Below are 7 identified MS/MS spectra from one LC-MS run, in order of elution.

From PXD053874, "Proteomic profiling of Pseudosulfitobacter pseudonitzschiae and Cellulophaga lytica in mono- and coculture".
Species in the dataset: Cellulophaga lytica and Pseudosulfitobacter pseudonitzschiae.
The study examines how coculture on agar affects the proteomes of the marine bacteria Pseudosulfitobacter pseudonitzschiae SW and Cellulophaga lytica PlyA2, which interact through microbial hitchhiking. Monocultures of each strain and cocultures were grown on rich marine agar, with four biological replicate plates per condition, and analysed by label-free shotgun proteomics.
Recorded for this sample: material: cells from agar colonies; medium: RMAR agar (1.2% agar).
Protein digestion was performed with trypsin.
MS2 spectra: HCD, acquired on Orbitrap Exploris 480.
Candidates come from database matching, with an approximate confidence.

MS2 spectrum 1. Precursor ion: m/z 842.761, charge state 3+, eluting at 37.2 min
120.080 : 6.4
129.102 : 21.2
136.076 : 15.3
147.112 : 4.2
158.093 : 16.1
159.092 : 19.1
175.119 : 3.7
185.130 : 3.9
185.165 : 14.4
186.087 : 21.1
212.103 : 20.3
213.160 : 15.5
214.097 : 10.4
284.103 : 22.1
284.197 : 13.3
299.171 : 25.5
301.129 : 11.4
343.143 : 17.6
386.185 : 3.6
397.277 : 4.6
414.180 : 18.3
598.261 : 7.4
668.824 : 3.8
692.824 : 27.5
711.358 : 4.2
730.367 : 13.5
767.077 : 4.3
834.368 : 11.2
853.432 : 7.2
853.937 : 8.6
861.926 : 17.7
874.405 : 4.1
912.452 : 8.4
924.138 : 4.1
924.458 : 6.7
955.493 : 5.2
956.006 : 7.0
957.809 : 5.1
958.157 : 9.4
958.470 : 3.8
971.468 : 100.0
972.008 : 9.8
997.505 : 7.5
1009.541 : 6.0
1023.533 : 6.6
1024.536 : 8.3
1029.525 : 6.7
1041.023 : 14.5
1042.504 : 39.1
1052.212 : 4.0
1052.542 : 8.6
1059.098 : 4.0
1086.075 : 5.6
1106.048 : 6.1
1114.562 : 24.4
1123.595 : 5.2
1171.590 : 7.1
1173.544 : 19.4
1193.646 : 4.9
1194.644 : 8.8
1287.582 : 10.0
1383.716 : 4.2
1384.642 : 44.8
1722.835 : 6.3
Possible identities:
1. NAIFSGLTPLEMEKQHPNWWK (prob. 0.90)
Annotated peaks:
120.080 : 6.4 imm. F
129.102 : 21.2 y1-H2O
136.076 : 15.3 n/a
147.112 : 4.2 y1
158.093 : 16.1 a2
159.092 : 19.1 imm. W
175.119 : 3.7 n/a
185.130 : 3.9 n/a
185.165 : 14.4 n/a
186.087 : 21.1 b2
212.103 : 20.3 n/a
213.160 : 15.5 n/a
214.097 : 10.4 n/a
284.103 : 22.1 n/a
284.197 : 13.3 n/a
299.171 : 25.5 b3
301.129 : 11.4 n/a
343.143 : 17.6 n/a
386.185 : 3.6 n/a
397.277 : 4.6 n/a
414.180 : 18.3 n/a
598.261 : 7.4 n/a
668.824 : 3.8 n/a
692.824 : 27.5 n/a
711.358 : 4.2 n/a
730.367 : 13.5 y5
767.077 : 4.3 n/a
834.368 : 11.2 n/a
853.432 : 7.2 n/a
853.937 : 8.6 n/a
861.926 : 17.7 y13 2+
874.405 : 4.1 n/a
912.452 : 8.4 y14 2+
924.138 : 4.1 n/a
924.458 : 6.7 n/a
955.493 : 5.2 n/a
956.006 : 7.0 n/a
957.809 : 5.1 n/a
958.157 : 9.4 n/a
958.470 : 3.8 n/a
971.468 : 100.0 n/a
972.008 : 9.8 n/a
997.505 : 7.5 y16 2+
1009.541 : 6.0 n/a
1023.533 : 6.6 n/a
1024.536 : 8.3 n/a
1029.525 : 6.7 n/a
1041.023 : 14.5 y17 2+
1042.504 : 39.1 n/a
1052.212 : 4.0 n/a
1052.542 : 8.6 n/a
1059.098 : 4.0 n/a
1086.075 : 5.6 n/a
1106.048 : 6.1 y18-NH3 2+
1114.562 : 24.4 y18 2+
1123.595 : 5.2 y8
1171.590 : 7.1 n/a
1173.544 : 19.4 n/a
1193.646 : 4.9 n/a
1194.644 : 8.8 n/a
1287.582 : 10.0 n/a
1383.716 : 4.2 n/a
1384.642 : 44.8 n/a
1722.835 : 6.3 y13
Likely also present: WNPNMAPYIYMER, charge 2, m/z 842.89; its peaks: y1 175.119, b2 301.129, y7 971.468, y8 1042.504, y9 1173.544, y10 1287.582, y11 1384.642

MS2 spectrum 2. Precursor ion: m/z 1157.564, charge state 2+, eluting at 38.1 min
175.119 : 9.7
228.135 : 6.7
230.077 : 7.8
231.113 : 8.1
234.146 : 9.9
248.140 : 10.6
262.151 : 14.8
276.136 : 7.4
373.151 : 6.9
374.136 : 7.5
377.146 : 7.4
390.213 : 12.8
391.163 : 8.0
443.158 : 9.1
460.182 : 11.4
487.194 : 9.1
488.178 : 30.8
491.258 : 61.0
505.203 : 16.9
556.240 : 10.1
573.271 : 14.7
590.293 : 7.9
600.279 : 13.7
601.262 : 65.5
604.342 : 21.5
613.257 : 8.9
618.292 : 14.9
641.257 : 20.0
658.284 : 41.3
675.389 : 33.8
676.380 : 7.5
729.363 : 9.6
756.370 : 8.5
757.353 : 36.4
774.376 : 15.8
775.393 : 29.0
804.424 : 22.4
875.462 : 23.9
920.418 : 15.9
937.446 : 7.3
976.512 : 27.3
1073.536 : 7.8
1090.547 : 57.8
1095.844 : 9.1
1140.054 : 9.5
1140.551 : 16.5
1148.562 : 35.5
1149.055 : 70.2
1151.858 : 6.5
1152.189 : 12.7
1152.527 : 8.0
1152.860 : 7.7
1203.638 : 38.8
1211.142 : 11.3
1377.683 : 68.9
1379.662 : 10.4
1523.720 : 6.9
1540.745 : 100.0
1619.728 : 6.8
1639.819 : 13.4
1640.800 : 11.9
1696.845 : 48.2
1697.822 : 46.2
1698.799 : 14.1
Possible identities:
1. QFDNLGVYC[+71.0371]LNTAEAITQSR (prob. 0.90)
Annotated peaks:
175.119 : 9.7 y1
228.135 : 6.7 internal NL
230.077 : 7.8 internal DN
231.113 : 8.1 n/a
234.146 : 9.9 n/a
248.140 : 10.6 a2
262.151 : 14.8 y2
276.136 : 7.4 b2
373.151 : 6.9 b3-H2O
374.136 : 7.5 b3-NH3
377.146 : 7.4 internal FDN
390.213 : 12.8 y3
391.163 : 8.0 b3
443.158 : 9.1 n/a
460.182 : 11.4 n/a
487.194 : 9.1 b4-H2O
488.178 : 30.8 b4-NH3
491.258 : 61.0 y4
505.203 : 16.9 b4
556.240 : 10.1 n/a
573.271 : 14.7 n/a
590.293 : 7.9 a5
600.279 : 13.7 b5-H2O
601.262 : 65.5 b5-NH3
604.342 : 21.5 y5
613.257 : 8.9 n/a
618.292 : 14.9 b5
641.257 : 20.0 n/a
658.284 : 41.3 b6-NH3
675.389 : 33.8 y6
676.380 : 7.5 n/a
729.363 : 9.6 n/a
756.370 : 8.5 b7-H2O
757.353 : 36.4 b7-NH3
774.376 : 15.8 b7
775.393 : 29.0 n/a
804.424 : 22.4 y7
875.462 : 23.9 y8
920.418 : 15.9 b8-NH3
937.446 : 7.3 b8
976.512 : 27.3 y9
1073.536 : 7.8 y10-NH3
1090.547 : 57.8 y10
1095.844 : 9.1 n/a
1140.054 : 9.5 n/a
1140.551 : 16.5 n/a
1148.562 : 35.5 precursor-H2O 2+
1149.055 : 70.2 precursor-NH3 2+
1151.858 : 6.5 n/a
1152.189 : 12.7 n/a
1152.527 : 8.0 n/a
1152.860 : 7.7 n/a
1203.638 : 38.8 y11
1211.142 : 11.3 n/a
1377.683 : 68.9 y12
1379.662 : 10.4 n/a
1523.720 : 6.9 y13-NH3
1540.745 : 100.0 y13
1619.728 : 6.8 n/a
1639.819 : 13.4 y14
1640.800 : 11.9 n/a
1696.845 : 48.2 y15
1697.822 : 46.2 n/a
1698.799 : 14.1 n/a

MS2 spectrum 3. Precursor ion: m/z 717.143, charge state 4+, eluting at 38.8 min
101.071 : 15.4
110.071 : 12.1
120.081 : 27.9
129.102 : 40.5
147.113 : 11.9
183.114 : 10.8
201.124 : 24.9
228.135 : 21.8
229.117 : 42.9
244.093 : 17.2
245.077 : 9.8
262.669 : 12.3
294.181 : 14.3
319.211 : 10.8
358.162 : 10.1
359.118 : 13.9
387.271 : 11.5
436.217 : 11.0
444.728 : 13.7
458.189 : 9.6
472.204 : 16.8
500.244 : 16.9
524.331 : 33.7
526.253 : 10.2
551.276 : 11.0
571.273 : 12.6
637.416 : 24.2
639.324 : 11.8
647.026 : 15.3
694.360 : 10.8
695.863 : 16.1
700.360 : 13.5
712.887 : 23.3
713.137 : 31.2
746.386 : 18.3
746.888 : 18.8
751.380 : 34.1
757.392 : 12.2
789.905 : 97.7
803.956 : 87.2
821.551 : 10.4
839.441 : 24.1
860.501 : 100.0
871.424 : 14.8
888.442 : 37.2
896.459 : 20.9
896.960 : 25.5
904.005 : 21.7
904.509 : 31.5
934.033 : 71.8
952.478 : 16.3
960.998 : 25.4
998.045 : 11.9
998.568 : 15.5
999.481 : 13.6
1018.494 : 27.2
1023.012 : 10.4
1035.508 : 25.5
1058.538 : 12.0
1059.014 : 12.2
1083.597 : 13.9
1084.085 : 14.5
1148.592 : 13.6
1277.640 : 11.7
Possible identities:
1. GASKGEGLGNQFLGNIRETDAILHVLR (prob. 0.90)
Annotated peaks:
101.071 : 15.4 a2
110.071 : 12.1 imm. H
120.081 : 27.9 imm. F
129.102 : 40.5 n/a
147.113 : 11.9 n/a
183.114 : 10.8 n/a
201.124 : 24.9 n/a
228.135 : 21.8 internal GLG
229.117 : 42.9 n/a
244.093 : 17.2 internal GEG
245.077 : 9.8 n/a
262.669 : 12.3 y4 2+
294.181 : 14.3 n/a
319.211 : 10.8 y5 2+
358.162 : 10.1 n/a
359.118 : 13.9 n/a
387.271 : 11.5 y3
436.217 : 11.0 b10 2+
444.728 : 13.7 n/a
458.189 : 9.6 n/a
472.204 : 16.8 n/a
500.244 : 16.9 b11 2+
524.331 : 33.7 y4
526.253 : 10.2 n/a
551.276 : 11.0 n/a
571.273 : 12.6 n/a
637.416 : 24.2 y5
639.324 : 11.8 n/a
647.026 : 15.3 n/a
694.360 : 10.8 n/a
695.863 : 16.1 n/a
700.360 : 13.5 b8
712.887 : 23.3 precursor-NH3 4+
713.137 : 31.2 precursor-NH3 4+ isotope
746.386 : 18.3 n/a
746.888 : 18.8 n/a
751.380 : 34.1 n/a
757.392 : 12.2 b9
789.905 : 97.7 n/a
803.956 : 87.2 y14 2+
821.551 : 10.4 y7
839.441 : 24.1 n/a
860.501 : 100.0 y15 2+
871.424 : 14.8 b10
888.442 : 37.2 n/a
896.459 : 20.9 n/a
896.960 : 25.5 n/a
904.005 : 21.7 n/a
904.509 : 31.5 n/a
934.033 : 71.8 y16 2+
952.478 : 16.3 n/a
960.998 : 25.4 n/a
998.045 : 11.9 y17 2+
998.568 : 15.5 n/a
999.481 : 13.6 b11
1018.494 : 27.2 n/a
1023.012 : 10.4 b20 2+
1035.508 : 25.5 n/a
1058.538 : 12.0 b21 2+
1059.014 : 12.2 n/a
1083.597 : 13.9 y19 2+
1084.085 : 14.5 n/a
1148.592 : 13.6 n/a
1277.640 : 11.7 n/a

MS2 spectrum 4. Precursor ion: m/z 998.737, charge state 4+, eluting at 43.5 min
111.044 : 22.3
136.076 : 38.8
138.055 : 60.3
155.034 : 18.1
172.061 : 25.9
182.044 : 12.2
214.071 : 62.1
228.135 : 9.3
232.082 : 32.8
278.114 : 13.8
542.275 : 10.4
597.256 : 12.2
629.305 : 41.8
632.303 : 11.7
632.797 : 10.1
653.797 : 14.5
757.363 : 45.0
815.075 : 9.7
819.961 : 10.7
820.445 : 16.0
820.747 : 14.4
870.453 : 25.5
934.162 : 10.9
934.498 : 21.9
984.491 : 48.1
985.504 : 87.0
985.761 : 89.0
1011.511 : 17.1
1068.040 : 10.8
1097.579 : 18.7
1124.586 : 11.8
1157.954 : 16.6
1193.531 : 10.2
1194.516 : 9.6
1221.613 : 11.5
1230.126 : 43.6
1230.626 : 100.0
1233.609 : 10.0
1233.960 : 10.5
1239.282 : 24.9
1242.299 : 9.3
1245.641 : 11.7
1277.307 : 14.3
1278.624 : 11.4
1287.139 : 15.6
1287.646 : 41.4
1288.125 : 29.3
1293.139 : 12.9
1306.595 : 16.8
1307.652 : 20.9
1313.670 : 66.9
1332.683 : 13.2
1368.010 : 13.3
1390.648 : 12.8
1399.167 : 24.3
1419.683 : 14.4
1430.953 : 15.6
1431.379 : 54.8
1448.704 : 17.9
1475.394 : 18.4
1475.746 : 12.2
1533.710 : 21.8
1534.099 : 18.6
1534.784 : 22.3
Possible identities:
1. YNDESGLREELINPNNLNNRYYNVLNLQSYFGR (prob. 0.90)
Annotated peaks:
111.044 : 22.3 n/a
136.076 : 38.8 imm. Y
138.055 : 60.3 n/a
155.034 : 18.1 n/a
172.061 : 25.9 n/a
182.044 : 12.2 n/a
214.071 : 62.1 n/a
228.135 : 9.3 n/a
232.082 : 32.8 n/a
278.114 : 13.8 b2
542.275 : 10.4 y4
597.256 : 12.2 b10 2+
629.305 : 41.8 y5
632.303 : 11.7 n/a
632.797 : 10.1 n/a
653.797 : 14.5 b11 2+
757.363 : 45.0 y6
815.075 : 9.7 n/a
819.961 : 10.7 n/a
820.445 : 16.0 n/a
820.747 : 14.4 n/a
870.453 : 25.5 y7
934.162 : 10.9 n/a
934.498 : 21.9 n/a
984.491 : 48.1 y8
985.504 : 87.0 n/a
985.761 : 89.0 n/a
1011.511 : 17.1 n/a
1068.040 : 10.8 n/a
1097.579 : 18.7 y9
1124.586 : 11.8 y18 2+
1157.954 : 16.6 n/a
1193.531 : 10.2 n/a
1194.516 : 9.6 n/a
1221.613 : 11.5 y20-NH3 2+
1230.126 : 43.6 y20 2+
1230.626 : 100.0 y20 2+ isotope
1233.609 : 10.0 n/a
1233.960 : 10.5 n/a
1239.282 : 24.9 n/a
1242.299 : 9.3 n/a
1245.641 : 11.7 n/a
1277.307 : 14.3 n/a
1278.624 : 11.4 y21-NH3 2+
1287.139 : 15.6 y21 2+
1287.646 : 41.4 y21 2+ isotope
1288.125 : 29.3 n/a
1293.139 : 12.9 n/a
1306.595 : 16.8 b11
1307.652 : 20.9 n/a
1313.670 : 66.9 n/a
1332.683 : 13.2 n/a
1368.010 : 13.3 n/a
1390.648 : 12.8 n/a
1399.167 : 24.3 n/a
1419.683 : 14.4 b12
1430.953 : 15.6 n/a
1431.379 : 54.8 n/a
1448.704 : 17.9 n/a
1475.394 : 18.4 n/a
1475.746 : 12.2 n/a
1533.710 : 21.8 b13
1534.099 : 18.6 n/a
1534.784 : 22.3 n/a

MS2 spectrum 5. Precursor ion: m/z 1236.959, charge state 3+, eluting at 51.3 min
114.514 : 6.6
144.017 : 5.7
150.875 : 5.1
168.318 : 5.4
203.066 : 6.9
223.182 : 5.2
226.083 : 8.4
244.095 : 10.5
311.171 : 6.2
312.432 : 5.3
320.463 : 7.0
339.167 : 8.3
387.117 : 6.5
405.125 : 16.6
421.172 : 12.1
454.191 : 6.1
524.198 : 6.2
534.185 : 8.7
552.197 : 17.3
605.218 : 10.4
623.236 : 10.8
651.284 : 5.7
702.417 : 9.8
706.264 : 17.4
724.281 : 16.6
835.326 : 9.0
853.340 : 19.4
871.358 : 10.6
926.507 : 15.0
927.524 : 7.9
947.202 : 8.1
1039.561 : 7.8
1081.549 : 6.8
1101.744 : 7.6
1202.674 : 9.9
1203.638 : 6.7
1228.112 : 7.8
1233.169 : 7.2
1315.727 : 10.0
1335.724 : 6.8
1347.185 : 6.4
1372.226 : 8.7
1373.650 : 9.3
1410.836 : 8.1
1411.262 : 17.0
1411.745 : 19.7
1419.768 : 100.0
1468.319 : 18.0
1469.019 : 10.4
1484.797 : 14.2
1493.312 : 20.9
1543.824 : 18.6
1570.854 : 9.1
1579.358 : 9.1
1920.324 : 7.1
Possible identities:
1. SDSDFATFPATNVNLHAYTLLDLYISHTLINNK (prob. 0.90)
Annotated peaks:
114.514 : 6.6 n/a
144.017 : 5.7 n/a
150.875 : 5.1 n/a
168.318 : 5.4 n/a
203.066 : 6.9 b2
223.182 : 5.2 n/a
226.083 : 8.4 n/a
244.095 : 10.5 n/a
311.171 : 6.2 n/a
312.432 : 5.3 n/a
320.463 : 7.0 n/a
339.167 : 8.3 n/a
387.117 : 6.5 b4-H2O
405.125 : 16.6 b4
421.172 : 12.1 internal SDFA
454.191 : 6.1 n/a
524.198 : 6.2 a5
534.185 : 8.7 b5-H2O
552.197 : 17.3 b5
605.218 : 10.4 b6-H2O
623.236 : 10.8 b6
651.284 : 5.7 n/a
702.417 : 9.8 y6
706.264 : 17.4 b7-H2O
724.281 : 16.6 b7
835.326 : 9.0 n/a
853.340 : 19.4 b8-H2O
871.358 : 10.6 b8
926.507 : 15.0 y8
927.524 : 7.9 n/a
947.202 : 8.1 n/a
1039.561 : 7.8 n/a
1081.549 : 6.8 n/a
1101.744 : 7.6 n/a
1202.674 : 9.9 y10
1203.638 : 6.7 n/a
1228.112 : 7.8 n/a
1233.169 : 7.2 n/a
1315.727 : 10.0 y11
1335.724 : 6.8 y23 2+
1347.185 : 6.4 n/a
1372.226 : 8.7 n/a
1373.650 : 9.3 n/a
1410.836 : 8.1 n/a
1411.262 : 17.0 y25-NH3 2+
1411.745 : 19.7 n/a
1419.768 : 100.0 y25 2+
1468.319 : 18.0 n/a
1469.019 : 10.4 n/a
1484.797 : 14.2 y26-NH3 2+
1493.312 : 20.9 y26 2+
1543.824 : 18.6 y13
1570.854 : 9.1 y28-NH3 2+
1579.358 : 9.1 y28 2+
1920.324 : 7.1 n/a

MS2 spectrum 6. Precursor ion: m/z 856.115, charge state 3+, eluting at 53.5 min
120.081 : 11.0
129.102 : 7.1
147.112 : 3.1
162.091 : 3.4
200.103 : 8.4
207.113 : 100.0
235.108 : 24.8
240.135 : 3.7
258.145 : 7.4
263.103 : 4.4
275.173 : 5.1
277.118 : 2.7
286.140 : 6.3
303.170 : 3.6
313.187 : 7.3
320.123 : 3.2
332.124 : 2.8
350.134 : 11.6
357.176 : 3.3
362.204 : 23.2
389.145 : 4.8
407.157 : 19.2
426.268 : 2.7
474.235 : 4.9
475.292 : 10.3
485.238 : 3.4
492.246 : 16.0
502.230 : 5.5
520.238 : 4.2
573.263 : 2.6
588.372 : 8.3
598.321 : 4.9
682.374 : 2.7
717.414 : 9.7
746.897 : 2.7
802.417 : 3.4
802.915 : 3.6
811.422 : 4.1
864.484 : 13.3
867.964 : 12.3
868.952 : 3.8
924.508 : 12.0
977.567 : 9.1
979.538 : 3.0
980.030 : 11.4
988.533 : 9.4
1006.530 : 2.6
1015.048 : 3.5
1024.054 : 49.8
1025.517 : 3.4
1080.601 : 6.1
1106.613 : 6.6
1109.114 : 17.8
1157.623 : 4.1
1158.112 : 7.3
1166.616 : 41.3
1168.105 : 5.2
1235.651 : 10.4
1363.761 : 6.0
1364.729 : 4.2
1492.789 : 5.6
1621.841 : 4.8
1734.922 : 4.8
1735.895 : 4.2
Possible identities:
1. SFDGIAQILEEKEELFELLSQK (prob. 0.99)
Annotated peaks:
120.081 : 11.0 imm. F
129.102 : 7.1 y1-H2O
147.112 : 3.1 y1
162.091 : 3.4 n/a
200.103 : 8.4 internal AQ
207.113 : 100.0 a2
235.108 : 24.8 b2
240.135 : 3.7 n/a
258.145 : 7.4 y2-NH3
263.103 : 4.4 internal FD
275.173 : 5.1 y2
277.118 : 2.7 internal FE
286.140 : 6.3 internal DGI
303.170 : 3.6 n/a
313.187 : 7.3 internal IAQ
320.123 : 3.2 internal FDG
332.124 : 2.8 b3-H2O
350.134 : 11.6 b3
357.176 : 3.3 internal DGIA
362.204 : 23.2 y3
389.145 : 4.8 b4-H2O
407.157 : 19.2 b4
426.268 : 2.7 internal IAQI
474.235 : 4.9 n/a
475.292 : 10.3 y4
485.238 : 3.4 n/a
492.246 : 16.0 a5
502.230 : 5.5 b5-H2O
520.238 : 4.2 b5
573.263 : 2.6 b6-H2O
588.372 : 8.3 y5
598.321 : 4.9 n/a
682.374 : 2.7 y11 2+
717.414 : 9.7 y6
746.897 : 2.7 y12 2+
802.417 : 3.4 y13-H2O 2+
802.915 : 3.6 y13-NH3 2+
811.422 : 4.1 y13 2+
864.484 : 13.3 y7
867.964 : 12.3 y14 2+
868.952 : 3.8 n/a
924.508 : 12.0 y15 2+
977.567 : 9.1 y8
979.538 : 3.0 y16-H2O 2+
980.030 : 11.4 y16-NH3 2+
988.533 : 9.4 y16 2+
1006.530 : 2.6 n/a
1015.048 : 3.5 y17-H2O 2+
1024.054 : 49.8 y17 2+
1025.517 : 3.4 n/a
1080.601 : 6.1 y18 2+
1106.613 : 6.6 y9
1109.114 : 17.8 y19 2+
1157.623 : 4.1 y20-H2O 2+
1158.112 : 7.3 y20-NH3 2+
1166.616 : 41.3 y20 2+
1168.105 : 5.2 n/a
1235.651 : 10.4 y10
1363.761 : 6.0 y11
1364.729 : 4.2 n/a
1492.789 : 5.6 y12
1621.841 : 4.8 y13
1734.922 : 4.8 y14
1735.895 : 4.2 n/a

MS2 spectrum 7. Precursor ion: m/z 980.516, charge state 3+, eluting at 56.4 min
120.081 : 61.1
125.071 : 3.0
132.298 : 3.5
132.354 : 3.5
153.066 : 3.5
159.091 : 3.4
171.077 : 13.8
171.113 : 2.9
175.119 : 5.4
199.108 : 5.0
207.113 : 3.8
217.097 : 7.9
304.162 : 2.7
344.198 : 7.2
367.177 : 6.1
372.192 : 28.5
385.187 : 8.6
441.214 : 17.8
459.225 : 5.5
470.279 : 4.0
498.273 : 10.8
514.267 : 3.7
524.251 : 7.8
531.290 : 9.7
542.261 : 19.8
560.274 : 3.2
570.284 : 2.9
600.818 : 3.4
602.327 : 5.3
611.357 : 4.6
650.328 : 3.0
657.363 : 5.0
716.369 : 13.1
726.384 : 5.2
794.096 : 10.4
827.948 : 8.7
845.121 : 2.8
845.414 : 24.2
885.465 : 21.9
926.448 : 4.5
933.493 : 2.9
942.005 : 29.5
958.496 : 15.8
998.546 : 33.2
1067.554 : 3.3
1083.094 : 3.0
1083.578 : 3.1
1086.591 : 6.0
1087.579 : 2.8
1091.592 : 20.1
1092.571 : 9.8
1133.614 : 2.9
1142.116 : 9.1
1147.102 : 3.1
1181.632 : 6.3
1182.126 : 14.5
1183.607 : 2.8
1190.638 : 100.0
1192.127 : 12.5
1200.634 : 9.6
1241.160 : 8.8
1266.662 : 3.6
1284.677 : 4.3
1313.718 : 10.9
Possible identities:
1. [Gln->pyro-Glu]-QLFSTPTWLIDNNILNKIENAGAVER (prob. 0.99)
Annotated peaks:
120.081 : 61.1 imm. F
125.071 : 3.0 n/a
132.298 : 3.5 n/a
132.354 : 3.5 n/a
153.066 : 3.5 n/a
159.091 : 3.4 imm. W
171.077 : 13.8 n/a
171.113 : 2.9 internal AV
175.119 : 5.4 y1
199.108 : 5.0 internal TP
207.113 : 3.8 b2-H2O
217.097 : 7.9 n/a
304.162 : 2.7 y2
344.198 : 7.2 a3
367.177 : 6.1 internal PTW-H2O
372.192 : 28.5 b3
385.187 : 8.6 internal PTW
441.214 : 17.8 b4-H2O
459.225 : 5.5 b4
470.279 : 4.0 n/a
498.273 : 10.8 internal PTWL
514.267 : 3.7 y5-NH3
524.251 : 7.8 n/a
531.290 : 9.7 y5
542.261 : 19.8 b5-H2O
560.274 : 3.2 b5
570.284 : 2.9 n/a
600.818 : 3.4 y11 2+
602.327 : 5.3 y6
611.357 : 4.6 internal PTWLI
650.328 : 3.0 n/a
657.363 : 5.0 y12 2+
716.369 : 13.1 y7
726.384 : 5.2 internal PTWLID
794.096 : 10.4 n/a
827.948 : 8.7 y15 2+
845.121 : 2.8 n/a
845.414 : 24.2 y8
885.465 : 21.9 y16 2+
926.448 : 4.5 b8-H2O
933.493 : 2.9 y17-NH3 2+
942.005 : 29.5 y17 2+
958.496 : 15.8 y9
998.546 : 33.2 y18 2+
1067.554 : 3.3 n/a
1083.094 : 3.0 n/a
1083.578 : 3.1 n/a
1086.591 : 6.0 y10
1087.579 : 2.8 n/a
1091.592 : 20.1 y19 2+
1092.571 : 9.8 n/a
1133.614 : 2.9 n/a
1142.116 : 9.1 y20 2+
1147.102 : 3.1 n/a
1181.632 : 6.3 y21-H2O 2+
1182.126 : 14.5 y21-NH3 2+
1183.607 : 2.8 y11-NH3
1190.638 : 100.0 y21 2+
1192.127 : 12.5 n/a
1200.634 : 9.6 y11
1241.160 : 8.8 y22 2+
1266.662 : 3.6 n/a
1284.677 : 4.3 y23 2+
1313.718 : 10.9 y12